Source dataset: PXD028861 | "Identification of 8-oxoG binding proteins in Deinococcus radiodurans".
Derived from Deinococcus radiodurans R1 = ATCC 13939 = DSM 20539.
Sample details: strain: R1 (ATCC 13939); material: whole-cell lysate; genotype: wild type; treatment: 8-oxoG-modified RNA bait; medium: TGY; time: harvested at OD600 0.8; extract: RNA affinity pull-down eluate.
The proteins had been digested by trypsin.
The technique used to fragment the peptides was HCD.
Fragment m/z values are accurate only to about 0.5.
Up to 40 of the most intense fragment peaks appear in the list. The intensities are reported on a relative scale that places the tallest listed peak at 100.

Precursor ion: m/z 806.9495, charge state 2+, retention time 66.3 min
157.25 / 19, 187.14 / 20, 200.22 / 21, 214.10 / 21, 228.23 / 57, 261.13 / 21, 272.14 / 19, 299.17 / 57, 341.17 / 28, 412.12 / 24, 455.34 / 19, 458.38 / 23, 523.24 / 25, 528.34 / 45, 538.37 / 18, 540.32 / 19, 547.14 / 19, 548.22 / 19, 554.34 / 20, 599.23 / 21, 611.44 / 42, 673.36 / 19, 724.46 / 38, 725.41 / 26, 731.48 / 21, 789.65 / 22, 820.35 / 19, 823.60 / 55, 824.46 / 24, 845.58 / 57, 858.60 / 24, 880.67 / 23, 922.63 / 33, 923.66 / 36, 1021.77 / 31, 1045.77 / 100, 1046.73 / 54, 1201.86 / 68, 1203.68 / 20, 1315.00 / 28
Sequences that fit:
1. INALGVAEPTVTVSGGK (0.90)
Monoisotopic mass: 1611.8832 Da; Mass error: +0.8 ppm; Matched intensity: 50%; Backbone bonds with an ion: 7 of 16; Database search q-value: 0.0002; From protein: Multifunctional fusion protein (secD, Q9RTE3); Protein positions: 107-123; Protein's organism: Deinococcus radiodurans; Stretches of unproven order: I1-N2, G5-V6, A7-E8, P9-V11, T12-S14, G15-K17
Peaks accounted for:
261.13  y3
548.22  y6
845.58  y9
1045.77  y11
523.24  y11^2
1201.86  y13
1315.00  y14
228.23  b2
299.17  b3
412.12  b4
187.14  y2-17
731.48  y8-17
200.22  a2
540.32  a6
611.44  a7
1046.73  y11 iso1